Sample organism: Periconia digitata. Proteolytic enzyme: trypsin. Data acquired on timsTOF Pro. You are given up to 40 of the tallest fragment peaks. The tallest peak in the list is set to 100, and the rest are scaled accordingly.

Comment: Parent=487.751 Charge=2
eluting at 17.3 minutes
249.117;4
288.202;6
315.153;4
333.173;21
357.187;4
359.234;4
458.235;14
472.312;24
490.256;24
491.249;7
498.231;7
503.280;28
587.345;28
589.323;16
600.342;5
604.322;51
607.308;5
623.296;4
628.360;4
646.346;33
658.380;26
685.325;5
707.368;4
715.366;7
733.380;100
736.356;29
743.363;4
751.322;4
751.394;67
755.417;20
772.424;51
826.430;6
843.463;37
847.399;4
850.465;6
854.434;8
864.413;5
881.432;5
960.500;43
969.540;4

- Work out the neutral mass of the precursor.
  It is 973.487 Da, since (m/z − 1.00728) × 2 gives that value.

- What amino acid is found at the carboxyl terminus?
  R, that is, arginine.

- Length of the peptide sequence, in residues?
  Number of residues: 9.

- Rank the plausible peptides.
  - MANADIAIR	99%

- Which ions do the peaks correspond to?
  772.424 y7
843.463 y8
587.345 y5
658.380 y6
472.312 y4
826.430 y8-NH3
288.202 y2
359.234 y3

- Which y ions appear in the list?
  y2, y3, y4, y5, y6, y7 and y8.

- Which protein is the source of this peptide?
  OBG-type G domain-containing protein (PDIGIT_LOCUS6088, A0A9W4UB50), residues 260 to 268.

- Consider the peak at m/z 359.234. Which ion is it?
  Identity of m/z 359.234: y3 - the last 3 residues (AIR), charge 1+.

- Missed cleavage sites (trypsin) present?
  It has none.